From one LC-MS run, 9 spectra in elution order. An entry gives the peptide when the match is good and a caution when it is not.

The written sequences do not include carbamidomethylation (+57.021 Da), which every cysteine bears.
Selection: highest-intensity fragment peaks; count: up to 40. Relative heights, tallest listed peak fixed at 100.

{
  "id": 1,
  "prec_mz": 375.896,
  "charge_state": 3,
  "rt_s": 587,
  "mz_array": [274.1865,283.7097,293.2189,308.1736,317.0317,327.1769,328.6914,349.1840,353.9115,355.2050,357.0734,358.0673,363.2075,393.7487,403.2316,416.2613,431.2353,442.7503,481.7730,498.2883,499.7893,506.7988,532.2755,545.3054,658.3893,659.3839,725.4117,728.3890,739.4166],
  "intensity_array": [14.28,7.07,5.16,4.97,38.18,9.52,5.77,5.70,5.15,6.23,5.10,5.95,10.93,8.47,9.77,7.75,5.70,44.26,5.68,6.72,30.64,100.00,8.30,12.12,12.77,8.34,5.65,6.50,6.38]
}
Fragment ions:
- y2 +VR, 274.1865
- y3 +E, 403.2316
- y4 +E, 532.2755
- y6 +PV, 728.3890
- y7++ +R, 442.7503
- y8++ +K, 506.7988
- y8-NH3++, 498.2883
Best match: LKRPVEEVR (0.99)
Theoretical neutral mass: 1124.6666 Da
Bond coverage: 6 of 8
Precursor neutral mass: 1124.666 Da

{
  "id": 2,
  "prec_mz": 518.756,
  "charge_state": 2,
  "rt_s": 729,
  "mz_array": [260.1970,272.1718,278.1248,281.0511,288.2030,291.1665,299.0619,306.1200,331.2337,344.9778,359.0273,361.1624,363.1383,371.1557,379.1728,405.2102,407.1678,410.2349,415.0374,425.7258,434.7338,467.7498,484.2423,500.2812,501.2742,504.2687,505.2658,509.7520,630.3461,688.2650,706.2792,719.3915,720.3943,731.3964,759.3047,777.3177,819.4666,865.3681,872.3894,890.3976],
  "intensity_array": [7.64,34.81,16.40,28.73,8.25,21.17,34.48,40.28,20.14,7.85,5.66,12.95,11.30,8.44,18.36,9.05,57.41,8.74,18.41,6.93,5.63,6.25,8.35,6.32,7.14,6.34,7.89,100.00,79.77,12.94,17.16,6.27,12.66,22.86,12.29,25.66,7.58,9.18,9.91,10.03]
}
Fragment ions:
- y2 +LK, 260.1970
- y3 +A, 331.2337
- y6 +PSD, 630.3461
- y7 +T, 731.3964
- y8++ +H, 434.7338
- b3 +[Gln->pyro-Glu]-QGH, 306.1200
- b4 +T, 407.1678
- b7 +PSD, 706.2792
- b8 +A, 777.3177
- b9 +L, 890.3976
- y8-H2O++, 425.7258
- b7-H2O, 688.2650
- b8-H2O, 759.3047
- b9-H2O, 872.3894
- a3, 278.1248
- a4, 379.1728
- parent-H2O++, 509.7520
- PSDA internal, 371.1557
- PSDAL internal, 484.2423
Best match: [Gln->pyro-Glu]-QGHTPSDALK (0.99)
Theoretical neutral mass: 1035.4985 Da
Bond coverage: 6 of 9
Precursor neutral mass: 1035.497 Da

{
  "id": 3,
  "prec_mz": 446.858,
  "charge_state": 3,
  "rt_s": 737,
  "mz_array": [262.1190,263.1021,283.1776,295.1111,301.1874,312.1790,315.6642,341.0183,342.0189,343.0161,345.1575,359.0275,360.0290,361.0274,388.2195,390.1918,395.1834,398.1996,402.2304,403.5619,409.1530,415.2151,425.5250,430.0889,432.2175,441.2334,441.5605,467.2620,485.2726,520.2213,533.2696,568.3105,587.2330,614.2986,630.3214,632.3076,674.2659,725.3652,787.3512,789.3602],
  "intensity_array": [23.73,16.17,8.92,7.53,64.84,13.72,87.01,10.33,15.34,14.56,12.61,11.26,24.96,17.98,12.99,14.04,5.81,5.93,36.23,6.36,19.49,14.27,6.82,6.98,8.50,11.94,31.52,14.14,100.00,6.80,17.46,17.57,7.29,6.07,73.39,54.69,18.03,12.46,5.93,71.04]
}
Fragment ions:
- y2 +HR, 312.1790
- y4 +CD, 587.2330
- y5 +S, 674.2659
- y6 +L, 787.3512
- parent-CH4SO+++, 425.5250
Best match: MM[Oxidation]TATLSCDHR (0.50) or M[Oxidation]MTATLSCDHR (0.35)
Too few site-determining ions to place the modification firmly.
Precursor neutral mass: 1337.552 Da
Likely interfering peptide: NFM[Oxidation]PSPGK, charge 2, m/z 447.21; its peaks: b2 262.1190, y3 301.1874, y4 388.2195, b3 409.1530, y5 485.2726, y6 632.3076

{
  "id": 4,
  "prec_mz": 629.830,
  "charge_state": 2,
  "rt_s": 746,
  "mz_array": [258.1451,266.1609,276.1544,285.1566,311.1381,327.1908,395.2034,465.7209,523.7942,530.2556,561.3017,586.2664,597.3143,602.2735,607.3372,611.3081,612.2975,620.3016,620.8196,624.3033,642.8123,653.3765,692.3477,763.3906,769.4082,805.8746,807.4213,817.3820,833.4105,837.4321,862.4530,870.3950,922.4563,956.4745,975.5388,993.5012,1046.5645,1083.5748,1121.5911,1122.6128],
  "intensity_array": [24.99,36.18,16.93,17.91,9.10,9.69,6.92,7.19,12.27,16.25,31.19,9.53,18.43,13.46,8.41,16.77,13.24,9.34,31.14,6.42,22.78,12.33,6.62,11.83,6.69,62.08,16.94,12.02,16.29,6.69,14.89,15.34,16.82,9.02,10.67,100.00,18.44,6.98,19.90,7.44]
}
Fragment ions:
- y7, 807.4213
- y8 +D, 922.4563
- y9 +A, 993.5012
- y10 +K, 1121.5911
- y10++, 561.3017
- b2 +HK, 266.1609
- parent-H2O++, 620.8196
Best match: HKADEAYLVGR (0.90)
Theoretical neutral mass: 1257.6466 Da
Bond coverage: 4 of 10
Precursor neutral mass: 1257.645 Da
Likely interfering peptide: NVAIVAHVDHGK, charge 2, m/z 630.35; its peaks: b3 285.1566, y6 692.3477, y8 862.4530, y9 975.5388

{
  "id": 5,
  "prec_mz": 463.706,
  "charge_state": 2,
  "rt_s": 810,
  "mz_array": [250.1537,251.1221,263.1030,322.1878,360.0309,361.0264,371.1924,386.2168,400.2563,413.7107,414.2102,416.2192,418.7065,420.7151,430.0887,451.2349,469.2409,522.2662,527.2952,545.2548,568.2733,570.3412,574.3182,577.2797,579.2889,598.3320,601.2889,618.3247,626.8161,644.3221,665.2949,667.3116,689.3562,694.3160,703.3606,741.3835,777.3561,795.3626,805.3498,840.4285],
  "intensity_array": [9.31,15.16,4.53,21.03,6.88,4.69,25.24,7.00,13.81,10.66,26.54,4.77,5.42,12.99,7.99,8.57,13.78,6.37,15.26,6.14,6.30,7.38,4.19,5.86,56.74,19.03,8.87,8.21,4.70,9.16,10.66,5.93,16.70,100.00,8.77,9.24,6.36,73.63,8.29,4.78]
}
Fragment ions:
- y2 +FR, 322.1878
- y3 +E, 451.2349
- y4 +A, 522.2662
- y5 +G, 579.2889
- y6 +D, 694.3160
- y7 +T, 795.3626
- y7-H2O, 777.3561
Best match: MTDGAEFR (0.99)
Theoretical neutral mass: 925.3964 Da
Bond coverage: 6 of 7
Precursor neutral mass: 925.397 Da
Likely interfering peptide: ARGELAVESPHEVEQAK, charge 4, m/z 463.24; its peaks: b4 414.2102, b5 527.2952, y5 574.3182, b6 598.3320, y6 703.3606

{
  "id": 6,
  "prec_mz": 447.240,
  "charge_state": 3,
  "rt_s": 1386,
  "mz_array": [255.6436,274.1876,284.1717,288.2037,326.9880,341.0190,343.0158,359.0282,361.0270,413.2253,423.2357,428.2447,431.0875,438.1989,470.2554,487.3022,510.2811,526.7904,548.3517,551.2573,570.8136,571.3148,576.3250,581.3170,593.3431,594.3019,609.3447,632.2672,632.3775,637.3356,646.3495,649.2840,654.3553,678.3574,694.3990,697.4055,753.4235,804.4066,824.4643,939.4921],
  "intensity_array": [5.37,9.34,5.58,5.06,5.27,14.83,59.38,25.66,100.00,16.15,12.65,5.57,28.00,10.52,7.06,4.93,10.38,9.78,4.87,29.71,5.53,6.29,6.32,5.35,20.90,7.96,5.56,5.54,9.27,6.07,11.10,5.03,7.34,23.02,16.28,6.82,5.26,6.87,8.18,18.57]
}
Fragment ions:
- y2 +HK, 284.1717
- y5 +QLE, 654.3553
- y6 +V, 753.4235
- y7 +A, 824.4643
- y8 +D, 939.4921
- y8++, 470.2554
- y9++ +L, 526.7904
- y10++ +V, 576.3250
- y5-NH3, 637.3356
Best match: GMVLDAVQLEHK (0.90)
Theoretical neutral mass: 1338.6966 Da
Bond coverage: 7 of 11
Precursor neutral mass: 1338.698 Da

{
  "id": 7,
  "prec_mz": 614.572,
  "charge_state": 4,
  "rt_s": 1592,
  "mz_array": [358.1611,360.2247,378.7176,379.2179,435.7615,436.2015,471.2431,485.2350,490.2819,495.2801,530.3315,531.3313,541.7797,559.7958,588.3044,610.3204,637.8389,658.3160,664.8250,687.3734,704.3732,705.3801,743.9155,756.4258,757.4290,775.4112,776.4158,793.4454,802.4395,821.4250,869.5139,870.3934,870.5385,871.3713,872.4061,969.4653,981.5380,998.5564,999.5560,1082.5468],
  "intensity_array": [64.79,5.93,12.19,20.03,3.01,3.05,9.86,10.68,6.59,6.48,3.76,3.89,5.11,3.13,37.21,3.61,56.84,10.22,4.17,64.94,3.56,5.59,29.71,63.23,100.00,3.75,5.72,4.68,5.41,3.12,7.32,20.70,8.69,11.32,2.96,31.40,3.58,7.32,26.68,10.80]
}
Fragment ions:
- y9++, 559.7958
- y10++ +G, 588.3044
- y11++ +V, 637.8389
- y12++ +V, 687.3734
- y13++ +I, 743.9155
- y14++ +V, 793.4454
- b6, 658.3160
- b8 +PD, 870.3934
- b9 +V, 969.4653
- b9++, 485.2350
- b10 +I, 1082.5468
- b10++, 541.7797
- parent-NH3++++, 610.3204
Best match: GSLREDPDVIVVGELRDTETVR (0.90)
Theoretical neutral mass: 2454.2714 Da
Bond coverage: 7 of 21
Precursor neutral mass: 2454.259 Da
Likely interfering peptide: DIELPEAVNVK, charge 2, m/z 613.84; its peaks: b3 358.1611, y3 360.2247, b4 471.2431, y5 530.3315, y7 756.4258, y8 869.5139, y9 998.5564

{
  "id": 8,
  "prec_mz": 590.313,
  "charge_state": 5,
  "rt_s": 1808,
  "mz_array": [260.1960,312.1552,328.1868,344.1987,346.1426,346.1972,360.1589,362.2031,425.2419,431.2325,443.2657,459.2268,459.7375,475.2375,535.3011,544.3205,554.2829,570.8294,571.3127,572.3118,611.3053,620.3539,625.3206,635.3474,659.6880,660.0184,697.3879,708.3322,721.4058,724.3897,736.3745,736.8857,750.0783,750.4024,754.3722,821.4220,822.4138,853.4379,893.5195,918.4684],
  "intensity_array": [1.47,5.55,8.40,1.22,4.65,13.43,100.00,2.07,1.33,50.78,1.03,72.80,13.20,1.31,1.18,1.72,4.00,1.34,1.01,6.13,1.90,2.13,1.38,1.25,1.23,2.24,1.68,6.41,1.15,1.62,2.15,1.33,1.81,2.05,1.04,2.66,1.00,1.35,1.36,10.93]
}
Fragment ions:
- y2 +LK, 260.1960
- y10++, 535.3011
- y11++ +A, 570.8294
- y12++ +E, 635.3474
- y19+++, 659.6880
- y20+++ +L, 697.3879
- y22+++ +SA, 750.0783
- b6, 571.3127
- y19+++ isotope, 660.0184
Best match: LGTAEVESALVAHETVAEAAVVGRPDDLK (0.90)
Theoretical neutral mass: 2946.5298 Da
Bond coverage: 8 of 28
Precursor neutral mass: 2946.529 Da
Likely interfering peptide: EAVPVDLEPLGNDQFK, charge 3, m/z 590.97; its peaks: b6 611.3053, y6 708.3322, b7 724.3897, y7 821.4220, b8 853.4379, y8 918.4684

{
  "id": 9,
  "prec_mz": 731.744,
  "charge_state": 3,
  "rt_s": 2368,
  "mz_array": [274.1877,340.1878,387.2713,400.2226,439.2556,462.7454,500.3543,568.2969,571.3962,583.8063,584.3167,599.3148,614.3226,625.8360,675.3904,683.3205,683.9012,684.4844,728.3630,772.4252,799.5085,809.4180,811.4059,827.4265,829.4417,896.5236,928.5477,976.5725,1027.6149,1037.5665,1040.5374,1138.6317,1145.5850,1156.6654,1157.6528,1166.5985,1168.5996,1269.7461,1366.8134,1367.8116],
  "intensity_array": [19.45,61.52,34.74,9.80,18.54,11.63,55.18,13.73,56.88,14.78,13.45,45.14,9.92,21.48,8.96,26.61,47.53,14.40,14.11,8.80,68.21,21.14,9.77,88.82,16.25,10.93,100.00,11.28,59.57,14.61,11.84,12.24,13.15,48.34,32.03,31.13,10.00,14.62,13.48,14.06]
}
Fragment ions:
- y2 +VR, 274.1877
- y3 +L, 387.2713
- y4 +L, 500.3543
- y5 +A, 571.3962
- y6 +L, 684.4844
- y7 +D, 799.5085
- y8 +E, 928.5477
- y9 +V, 1027.6149
- y10 +E, 1156.6654
- y11 +L, 1269.7461
- y12 +P, 1366.8134
- y12++, 683.9012
- b5, 614.3226
- b7 +GG, 728.3630
- b8 +V, 827.4265
- b9++ +P, 462.7454
- b10 +L, 1037.5665
- b11 +E, 1166.5985
- b11++, 583.8063
- y10-H2O, 1138.6317
- y12-NH3++, 675.3904
- b3-NH3, 340.1878
- b8-H2O, 809.4180
- VPLE internal, 439.2556
- PLEVE internal, 568.2969
- y12 isotope, 1367.8116
Best match: DLKEQGGVPLEVEDLALLVR (0.99)
Theoretical neutral mass: 2192.2052 Da
Bond coverage: 13 of 19
Precursor neutral mass: 2192.210 Da

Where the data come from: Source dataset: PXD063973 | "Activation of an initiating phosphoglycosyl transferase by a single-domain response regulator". The sample was sourced from Myxococcus xanthus DK 1622. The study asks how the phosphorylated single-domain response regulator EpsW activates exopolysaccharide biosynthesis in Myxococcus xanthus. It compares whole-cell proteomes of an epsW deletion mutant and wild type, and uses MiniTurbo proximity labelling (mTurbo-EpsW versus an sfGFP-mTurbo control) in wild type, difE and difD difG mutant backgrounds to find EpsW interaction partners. The sample: strain: DK1622 background; material: cells. Proteins were digested with trypsin. The mass spectrometer used was Orbitrap Exploris 480, with HCD as the fragmentation method.